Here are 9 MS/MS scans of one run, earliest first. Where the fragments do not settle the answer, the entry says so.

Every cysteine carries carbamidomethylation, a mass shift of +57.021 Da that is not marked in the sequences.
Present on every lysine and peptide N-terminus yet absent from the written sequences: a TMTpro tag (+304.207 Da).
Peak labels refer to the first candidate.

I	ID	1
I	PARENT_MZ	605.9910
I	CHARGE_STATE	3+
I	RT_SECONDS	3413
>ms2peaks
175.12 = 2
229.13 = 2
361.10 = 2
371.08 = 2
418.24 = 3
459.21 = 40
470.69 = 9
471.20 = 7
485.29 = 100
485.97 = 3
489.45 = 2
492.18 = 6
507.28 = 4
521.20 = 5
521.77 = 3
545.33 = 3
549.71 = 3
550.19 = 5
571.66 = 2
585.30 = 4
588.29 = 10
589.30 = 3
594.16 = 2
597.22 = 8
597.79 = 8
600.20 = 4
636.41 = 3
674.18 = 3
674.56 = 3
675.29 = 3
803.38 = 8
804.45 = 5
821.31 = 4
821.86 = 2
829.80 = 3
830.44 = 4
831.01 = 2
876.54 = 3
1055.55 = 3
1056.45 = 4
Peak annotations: {"175.12": "y1", "418.24": "b1", "470.69": "y7 2+", "489.45": "b2", "521.20": "y8 2+", "545.33": "y4", "549.71": "y9 2+", "597.22": "y10-H2O 2+", "803.38": "y6", "804.45": "y6 13C"}
Candidates, best first:
#1 LADIGTHEELQER picked at isotope +1 [99%]
Modified residues: only the fixed ones
Chemical formula: C71[13C]7H128N20[15N]2O27

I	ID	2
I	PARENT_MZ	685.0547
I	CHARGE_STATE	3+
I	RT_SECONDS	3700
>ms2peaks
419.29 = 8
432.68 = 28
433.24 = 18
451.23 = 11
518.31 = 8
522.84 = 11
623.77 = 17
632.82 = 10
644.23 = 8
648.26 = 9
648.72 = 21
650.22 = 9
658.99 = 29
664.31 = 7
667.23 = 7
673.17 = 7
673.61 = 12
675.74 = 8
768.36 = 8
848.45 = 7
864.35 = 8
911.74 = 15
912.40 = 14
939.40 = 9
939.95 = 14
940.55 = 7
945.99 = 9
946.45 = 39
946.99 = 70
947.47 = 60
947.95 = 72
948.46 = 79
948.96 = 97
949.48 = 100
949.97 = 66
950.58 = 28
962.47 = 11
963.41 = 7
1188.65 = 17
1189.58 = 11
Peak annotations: {"419.29": "b1", "432.68": "y4 2+", "518.31": "b2", "675.74": "y8 2+", "768.36": "y10 2+", "864.35": "y4", "939.95": "b11 2+", "962.47": "y5-NH3", "963.41": "y5-NH3 13C", "1188.65": "b8", "1189.58": "b8 13C"}
Candidates, best first:
#1 NVQGLAWDEQKR picked at isotope +1 [35%]
#2 WMIEPLAARLAAGHGR [10%]
More than one peptide fits the precursor and some of the fragments.

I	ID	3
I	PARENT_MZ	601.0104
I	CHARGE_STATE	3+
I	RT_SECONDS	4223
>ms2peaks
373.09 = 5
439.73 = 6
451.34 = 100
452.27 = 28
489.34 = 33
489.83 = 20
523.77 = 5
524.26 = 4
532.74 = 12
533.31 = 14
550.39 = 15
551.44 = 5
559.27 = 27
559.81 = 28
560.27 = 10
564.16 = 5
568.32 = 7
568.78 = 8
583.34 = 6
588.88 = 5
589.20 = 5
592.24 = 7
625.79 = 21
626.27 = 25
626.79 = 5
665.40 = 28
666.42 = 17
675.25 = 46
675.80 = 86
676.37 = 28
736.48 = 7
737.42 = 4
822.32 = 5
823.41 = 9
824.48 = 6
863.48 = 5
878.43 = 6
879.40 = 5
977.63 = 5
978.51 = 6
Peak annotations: {"439.73": "b5 2+", "451.34": "y1", "452.27": "y1 13C", "489.34": "b6 2+", "523.77": "b7-H2O 2+", "532.74": "b7 2+", "550.39": "y2", "551.44": "y2 13C", "559.27": "b8-H2O 2+", "568.32": "b8 2+", "626.27": "b9 2+", "665.40": "y3", "675.80": "b10 2+", "736.48": "y4", "737.42": "y4 13C", "823.41": "y5", "824.48": "y5 13C", "878.43": "b5", "977.63": "b6"}
Candidates, best first:
#1 TSWAQVSADVK picked at isotope +1 [99%]
Modified residues: only the fixed ones
Chemical formula: C68[13C]14H132N16[15N]4O24
Species: Streptomyces formicae

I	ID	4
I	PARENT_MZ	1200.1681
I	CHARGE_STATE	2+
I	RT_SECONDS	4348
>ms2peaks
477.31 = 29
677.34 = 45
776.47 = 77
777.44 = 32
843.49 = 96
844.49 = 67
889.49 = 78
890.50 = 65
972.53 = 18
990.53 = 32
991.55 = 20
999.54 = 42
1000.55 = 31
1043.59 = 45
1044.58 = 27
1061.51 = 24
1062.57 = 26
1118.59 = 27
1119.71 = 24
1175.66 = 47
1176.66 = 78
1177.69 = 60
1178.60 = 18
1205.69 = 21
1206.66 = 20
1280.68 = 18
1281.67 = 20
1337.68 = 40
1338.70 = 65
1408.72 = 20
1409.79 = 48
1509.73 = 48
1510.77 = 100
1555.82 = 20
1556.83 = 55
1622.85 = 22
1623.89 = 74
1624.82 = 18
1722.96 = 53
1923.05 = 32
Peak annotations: {"477.31": "b2", "677.34": "b4", "776.47": "b5", "777.44": "b5 13C", "843.49": "y8", "844.49": "y8 13C", "889.49": "b6", "972.53": "b7-H2O", "990.53": "b7", "991.55": "b7 13C", "999.54": "y10", "1000.55": "y10 13C", "1043.59": "b8-H2O", "1044.58": "b8-H2O 13C", "1061.51": "b8", "1118.59": "b9", "1119.71": "b9 13C", "1205.69": "b10", "1206.66": "b10 13C", "1280.68": "y13", "1337.68": "y14", "1408.72": "y15", "1509.73": "y16", "1555.82": "b14", "1622.85": "y17"}
Candidates, best first:
#1 GDTVVITAGSPPGVPGSTNLVR picked at isotope +1 [85%]
#2 GDTVVITAGSPPGVPGSTN(+0.98)LVR [5%]
Either deamidation, or the instrument picked a heavier isotope.
Modified residues: only the fixed ones
Chemical formula: C98[13C]7H177N27[15N]2O34
Species: Streptomyces formicae

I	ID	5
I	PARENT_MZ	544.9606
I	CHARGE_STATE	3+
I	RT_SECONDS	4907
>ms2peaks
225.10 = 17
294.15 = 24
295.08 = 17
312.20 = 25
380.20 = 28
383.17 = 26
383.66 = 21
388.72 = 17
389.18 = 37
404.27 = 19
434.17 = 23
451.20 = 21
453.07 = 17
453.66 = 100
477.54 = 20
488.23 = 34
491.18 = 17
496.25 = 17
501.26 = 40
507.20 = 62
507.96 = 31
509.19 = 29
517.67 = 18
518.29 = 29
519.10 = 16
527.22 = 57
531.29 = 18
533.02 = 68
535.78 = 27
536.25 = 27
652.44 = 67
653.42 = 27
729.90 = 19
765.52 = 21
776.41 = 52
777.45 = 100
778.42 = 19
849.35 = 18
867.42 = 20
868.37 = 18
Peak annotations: {"434.17": "y7 2+", "491.18": "y8 2+", "518.29": "y4", "652.44": "b3", "653.42": "b3 13C", "765.52": "b4", "867.42": "y7"}
Candidates, best first:
#1 FSLLDSM(+15.99)TEIR picked at isotope +1 [30%]

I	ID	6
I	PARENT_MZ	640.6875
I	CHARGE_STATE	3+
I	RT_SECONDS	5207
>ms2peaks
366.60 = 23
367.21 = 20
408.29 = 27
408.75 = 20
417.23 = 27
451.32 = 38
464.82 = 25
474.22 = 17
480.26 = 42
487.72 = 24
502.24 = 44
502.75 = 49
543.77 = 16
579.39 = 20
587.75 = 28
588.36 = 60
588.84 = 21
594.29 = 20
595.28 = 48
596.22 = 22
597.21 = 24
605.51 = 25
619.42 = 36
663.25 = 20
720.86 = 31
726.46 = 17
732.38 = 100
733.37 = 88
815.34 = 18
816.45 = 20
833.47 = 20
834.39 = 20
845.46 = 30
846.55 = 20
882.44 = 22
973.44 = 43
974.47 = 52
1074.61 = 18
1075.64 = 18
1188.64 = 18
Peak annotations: {"417.23": "b5 2+", "480.26": "y4", "487.72": "y9 2+", "502.75": "b7 2+", "543.77": "y10 2+", "594.29": "y11 2+ or b9 2+", "595.28": "y5", "596.22": "y5 13C", "619.42": "b3", "663.25": "b10 2+", "720.86": "b11 2+", "732.38": "y6", "833.47": "b5", "845.46": "y7", "846.55": "y7 13C", "973.44": "y9", "1074.61": "b8"}
Candidates, best first:
#1 WGALTLGALHDGTFR picked at isotope +1 [99%]
Modified residues: only the fixed ones
Chemical formula: C82[13C]7H136N22[15N]2O23
Species: Streptomyces formicae

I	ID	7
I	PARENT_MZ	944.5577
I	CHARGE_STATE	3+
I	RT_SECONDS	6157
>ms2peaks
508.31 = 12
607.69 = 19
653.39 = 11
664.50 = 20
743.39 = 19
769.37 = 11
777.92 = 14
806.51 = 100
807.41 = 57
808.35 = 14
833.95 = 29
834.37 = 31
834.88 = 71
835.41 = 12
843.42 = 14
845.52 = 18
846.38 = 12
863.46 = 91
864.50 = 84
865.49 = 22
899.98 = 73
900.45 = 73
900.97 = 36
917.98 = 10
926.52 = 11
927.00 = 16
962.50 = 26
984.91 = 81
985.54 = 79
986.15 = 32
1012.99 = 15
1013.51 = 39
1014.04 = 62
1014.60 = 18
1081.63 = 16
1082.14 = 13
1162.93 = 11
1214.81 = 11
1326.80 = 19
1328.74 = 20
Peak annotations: {"508.31": "y2", "743.39": "b13 2+", "806.51": "y6", "807.41": "y6 13C", "833.95": "b15-H2O 2+", "843.42": "b15 2+", "845.52": "y7-H2O", "846.38": "y7-H2O 13C", "863.46": "y7", "899.98": "b16 2+", "962.50": "y8", "984.91": "b18 2+", "1013.51": "b19 2+", "1326.80": "b11"}
Candidates, best first:
#1 GTGLALGPELLGTSLLAVGPGGSGK picked at isotope +1 [60%]

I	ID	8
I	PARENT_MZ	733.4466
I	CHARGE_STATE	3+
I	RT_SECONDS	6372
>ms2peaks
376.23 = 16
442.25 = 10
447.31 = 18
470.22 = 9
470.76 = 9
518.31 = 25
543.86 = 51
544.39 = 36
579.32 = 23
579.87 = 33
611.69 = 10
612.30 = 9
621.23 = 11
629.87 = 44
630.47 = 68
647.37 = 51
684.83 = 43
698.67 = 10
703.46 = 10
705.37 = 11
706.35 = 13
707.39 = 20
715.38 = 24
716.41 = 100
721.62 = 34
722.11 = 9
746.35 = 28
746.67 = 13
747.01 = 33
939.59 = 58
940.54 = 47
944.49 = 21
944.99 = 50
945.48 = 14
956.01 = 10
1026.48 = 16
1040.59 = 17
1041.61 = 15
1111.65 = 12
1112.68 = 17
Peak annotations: {"470.76": "y9 2+", "579.32": "b9 2+", "629.87": "b10 2+", "630.47": "b3", "684.83": "y14 2+", "707.39": "b12 2+", "939.59": "y9", "956.01": "b17 2+", "1040.59": "y10", "1111.65": "y11"}
Candidates, best first:
#1 LLVLSANAATPGEIAALLR picked at isotope +1 [90%]
Modified residues: only the fixed ones
Chemical formula: C93[13C]7H174N24[15N]2O28
Species: Streptomyces formicae

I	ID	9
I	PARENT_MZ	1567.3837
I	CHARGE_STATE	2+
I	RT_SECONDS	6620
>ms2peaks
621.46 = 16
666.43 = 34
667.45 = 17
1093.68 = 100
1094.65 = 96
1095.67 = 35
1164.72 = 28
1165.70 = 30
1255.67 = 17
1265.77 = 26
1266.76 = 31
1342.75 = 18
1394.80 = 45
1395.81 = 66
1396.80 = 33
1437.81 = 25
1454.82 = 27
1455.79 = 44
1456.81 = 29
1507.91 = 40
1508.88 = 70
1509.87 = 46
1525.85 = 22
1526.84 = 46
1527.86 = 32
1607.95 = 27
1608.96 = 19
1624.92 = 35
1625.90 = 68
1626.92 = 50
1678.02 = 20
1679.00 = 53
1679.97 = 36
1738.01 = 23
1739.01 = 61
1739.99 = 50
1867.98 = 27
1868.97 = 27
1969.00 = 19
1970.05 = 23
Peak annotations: {"621.46": "y3", "666.43": "b3", "667.45": "b3 13C", "1093.68": "y7", "1164.72": "y8", "1255.67": "b8", "1265.77": "y9", "1342.75": "b9", "1394.80": "y10", "1437.81": "b10-H2O", "1455.79": "b10", "1456.81": "b10 13C", "1507.91": "y11", "1508.88": "b11-H2O", "1509.87": "b11-H2O 13C", "1526.84": "b11", "1527.86": "b11 13C", "1607.95": "b12-H2O", "1608.96": "b12-H2O 13C", "1625.90": "b12", "1626.92": "b12 13C", "1678.02": "y13", "1739.01": "b13", "1739.99": "b13 13C", "1867.98": "b14", "1868.97": "b14 13C", "1969.00": "b15", "1970.05": "b15 13C"}
Candidates, best first:
#1 TLFPTEFN(+0.98)SIAVIETAPFVEAVK picked at isotope +1 [65%]
#2 TLFPTEFNSIAVIETAPFVEAVK picked at isotope +2 [25%]
Either deamidation, or the instrument picked a heavier isotope.
Species: Streptomyces formicae

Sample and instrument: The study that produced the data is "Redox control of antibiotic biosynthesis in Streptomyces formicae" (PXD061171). The sample comes from Streptomyces formicae. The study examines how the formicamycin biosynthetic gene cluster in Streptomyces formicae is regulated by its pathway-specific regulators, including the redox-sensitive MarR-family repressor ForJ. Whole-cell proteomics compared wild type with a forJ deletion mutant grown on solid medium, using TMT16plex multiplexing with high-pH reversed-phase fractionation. Sample conditions: material: whole-cell biomass; medium: SFM agar; time: 5 days growth. The peptides result from digestion with trypsin. Fragmentation: CID; instrument: Orbitrap Eclipse. The fragment scans are low resolution (about ±0.5 m/z).